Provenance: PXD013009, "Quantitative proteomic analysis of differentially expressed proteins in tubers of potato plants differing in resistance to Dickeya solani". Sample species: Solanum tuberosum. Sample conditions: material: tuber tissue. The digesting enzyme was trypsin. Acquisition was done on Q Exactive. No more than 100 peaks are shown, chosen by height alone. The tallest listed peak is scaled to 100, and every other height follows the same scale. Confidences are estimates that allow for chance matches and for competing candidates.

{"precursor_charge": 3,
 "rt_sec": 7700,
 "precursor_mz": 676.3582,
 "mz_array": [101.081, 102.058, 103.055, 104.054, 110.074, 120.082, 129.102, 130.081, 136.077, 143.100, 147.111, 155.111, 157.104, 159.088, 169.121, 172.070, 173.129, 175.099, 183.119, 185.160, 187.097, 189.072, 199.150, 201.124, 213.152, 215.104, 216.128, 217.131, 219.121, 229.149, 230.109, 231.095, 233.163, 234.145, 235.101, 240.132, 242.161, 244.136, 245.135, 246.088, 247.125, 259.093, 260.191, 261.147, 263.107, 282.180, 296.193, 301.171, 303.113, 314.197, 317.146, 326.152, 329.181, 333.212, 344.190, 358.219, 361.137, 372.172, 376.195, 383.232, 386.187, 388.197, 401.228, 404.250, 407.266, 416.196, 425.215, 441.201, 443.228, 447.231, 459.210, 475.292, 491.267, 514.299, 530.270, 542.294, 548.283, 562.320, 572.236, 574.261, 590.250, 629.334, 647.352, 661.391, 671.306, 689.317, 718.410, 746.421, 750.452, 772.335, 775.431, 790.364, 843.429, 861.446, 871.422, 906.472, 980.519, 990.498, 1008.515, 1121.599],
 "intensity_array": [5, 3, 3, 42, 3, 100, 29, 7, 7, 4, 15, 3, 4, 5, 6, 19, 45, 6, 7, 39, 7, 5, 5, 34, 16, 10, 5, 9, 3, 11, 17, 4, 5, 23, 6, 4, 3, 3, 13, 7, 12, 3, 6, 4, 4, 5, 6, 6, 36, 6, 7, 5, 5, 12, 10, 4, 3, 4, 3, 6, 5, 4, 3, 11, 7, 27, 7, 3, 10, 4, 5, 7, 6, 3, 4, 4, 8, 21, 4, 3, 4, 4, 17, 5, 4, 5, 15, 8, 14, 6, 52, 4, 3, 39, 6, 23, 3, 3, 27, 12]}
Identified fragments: {"147.11": "y1 +K", "234.15": "y2 +S", "333.21": "y3 +V", "404.25": "y4 +A", "475.29": "y5 +A", "562.32": "y6 +S", "661.39": "y7 +V", "718.41": "y8 +G", "775.43": "y9 +G", "906.47": "y10 +M", "548.28": "b5", "647.35": "b6 +V", "746.42": "b7 +V", "861.45": "b8 +D", "1008.52": "b9 +F", "1121.60": "b10 +L", "129.10": "y1-H2O", "530.27": "b5-H2O", "843.43": "b8-H2O", "990.50": "b9-H2O", "980.52": "a9", "215.10": "int. VD", "329.18": "int. VSAA", "104.05": "imm. M", "120.08": "imm. F"}
Call: KANSFVVDFLMGGVSAAVSK
Probability correct: 99%
Alternative assignments: nothing close
Elemental formula: C91H147N23O27S | Calculated monoisotopic mass: 2026.0557 Da | Mass error: -1.5 ppm | Explained intensity: 46% | Backbone bonds with an ion: 15 of 19 | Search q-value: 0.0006 | Measured neutral mass: 2026.053 Da | Order not shown by the fragments: K1-F5